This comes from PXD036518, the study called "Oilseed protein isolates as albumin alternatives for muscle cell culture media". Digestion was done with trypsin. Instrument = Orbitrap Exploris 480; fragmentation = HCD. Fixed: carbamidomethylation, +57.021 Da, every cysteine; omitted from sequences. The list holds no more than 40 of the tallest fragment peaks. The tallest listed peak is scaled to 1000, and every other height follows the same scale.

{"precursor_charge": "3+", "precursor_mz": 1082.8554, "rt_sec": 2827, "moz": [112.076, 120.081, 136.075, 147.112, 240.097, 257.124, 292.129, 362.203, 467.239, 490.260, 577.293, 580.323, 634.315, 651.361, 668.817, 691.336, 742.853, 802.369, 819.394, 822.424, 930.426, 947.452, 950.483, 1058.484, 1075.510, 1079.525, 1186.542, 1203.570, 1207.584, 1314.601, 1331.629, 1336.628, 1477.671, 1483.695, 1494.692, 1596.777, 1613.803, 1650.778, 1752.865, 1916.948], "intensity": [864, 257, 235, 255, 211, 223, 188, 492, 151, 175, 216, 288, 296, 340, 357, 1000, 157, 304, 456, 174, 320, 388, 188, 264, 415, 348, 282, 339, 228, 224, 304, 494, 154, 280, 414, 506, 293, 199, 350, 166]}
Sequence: RFYLAGNQEQEFLK(+27.99)YQQQQQGGSQSQK
How sure: fairly confident
Molecular formula: C141H212N42O47; Monoisotopic mass: 3245.5490 Da; Share of listed intensity explained: 87%; Backbone bonds with an ion: 22 of 26; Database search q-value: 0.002; Protein: Glycinin G2 (GY2, P04405); Taxon: Glycine max; Precursor neutral mass: 3245.544 Da
Fragment matches:
  691.34 y7
  1596.78 b13
  1336.63 b11
  362.20 y3
  819.39 y8
  1075.51 y10
  1494.69 y13
  947.45 y9
  668.82 b11++
  1752.87 b14
  1079.53 b9
  651.36 b5
  1203.57 y11
  930.43 y9-NH3
  802.37 y8-NH3
  1331.63 y12
  634.32 y6
  580.32 b4
  1186.54 y11-NH3
  1483.70 b12
  1058.48 y10-NH3
  120.08 immonium F
  147.11 y1
  136.08 immonium Y
  1207.58 b10
  1314.60 y12-NH3
  257.12 QQ internal
  577.29 y5
  1650.78 y14
  950.48 b8
  292.13 YQ internal
  490.26 y4
  822.42 b7
  1477.67 y13-NH3
  467.24 b3